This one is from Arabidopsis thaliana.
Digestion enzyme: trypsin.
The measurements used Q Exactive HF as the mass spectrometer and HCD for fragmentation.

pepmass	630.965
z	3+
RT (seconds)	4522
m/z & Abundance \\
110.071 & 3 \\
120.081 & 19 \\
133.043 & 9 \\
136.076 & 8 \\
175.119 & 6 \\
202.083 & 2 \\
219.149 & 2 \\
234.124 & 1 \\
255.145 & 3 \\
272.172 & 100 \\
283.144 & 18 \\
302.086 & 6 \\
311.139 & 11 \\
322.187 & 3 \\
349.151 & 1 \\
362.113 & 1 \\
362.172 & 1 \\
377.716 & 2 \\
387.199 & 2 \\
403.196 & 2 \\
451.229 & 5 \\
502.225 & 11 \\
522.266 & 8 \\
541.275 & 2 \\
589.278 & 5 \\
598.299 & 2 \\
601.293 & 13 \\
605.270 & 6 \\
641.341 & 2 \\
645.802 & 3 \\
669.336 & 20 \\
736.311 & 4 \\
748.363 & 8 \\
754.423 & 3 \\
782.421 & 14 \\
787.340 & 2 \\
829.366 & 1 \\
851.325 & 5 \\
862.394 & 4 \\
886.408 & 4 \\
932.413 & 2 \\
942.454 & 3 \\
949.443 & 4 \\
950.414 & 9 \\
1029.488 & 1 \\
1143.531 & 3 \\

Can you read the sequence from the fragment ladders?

With a charge of 3+, the precursor at m/z 630.965 amounts to 1889.873 Da as a neutral molecule.

Here is the y series, read from the C-terminus and starting from water plus a proton (19.018):
y1 175.119: +156.101 = R
y2 272.172: +97.053 = P
y3 387.199: +115.027 = D
y4 502.225: +115.026 = D
y5 601.293: +99.068 = V
y6 748.363: +147.070 = F
y7 862.394: +114.031 = N
y8 949.443: +87.049 = S
Delta mass, final y ion to intact peptide (MH+): 941.44 = a gap, left open

b series from the N-terminal end, starting value H+ (1.007):
b 322.187: +321.180 = a gap, left open
b 451.229: +129.042 = E
b 522.266: +71.037 = A
b 669.336: +147.070 = F
b 782.421: +113.085 = L/I
b 942.454: +160.033 = C(+57.02)
b 1029.488: +87.034 = S
b 1143.531: +114.043 = N

These steps get as far as (321.180 Da)EAFLC[Carbamidomethyl]SNFVDDPR, leaving the gaps open. L stands for leucine or isoleucine, which have the same mass.

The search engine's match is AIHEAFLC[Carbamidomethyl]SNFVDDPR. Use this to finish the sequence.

The gap of 321.180 is AIH, calculated 321.180.
The whole peptide comes to 1889.873 Da, against 1889.873 measured.

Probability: 99%
Fragment matches: 175.119 is y(1) | 272.172 is y(2) | 387.199 is y(3) | 502.225 is y(4) | 601.293 is y(5) | 748.363 is y(6) | 862.394 is y(7) | 949.443 is y(8) | 322.187 is b(3) | 451.229 is b(4) | 522.266 is b(5) | 669.336 is b(6) | 782.421 is b(7) | 942.454 is b(8) | 1029.488 is b(9) | 1143.531 is b(10) | 645.802 is b(11)++ | 255.145 is y(2)-NH3 | 932.413 is y(8)-NH3 | 641.341 is a(6) | 754.423 is a(7) | 202.083 is SN internal | 349.151 is SNF internal | 362.113 is C[Carbamidomethyl]SN internal | 362.172 is FVD internal | 110.071 is immonium H | 120.081 is immonium F | 133.043 is immonium C(cam)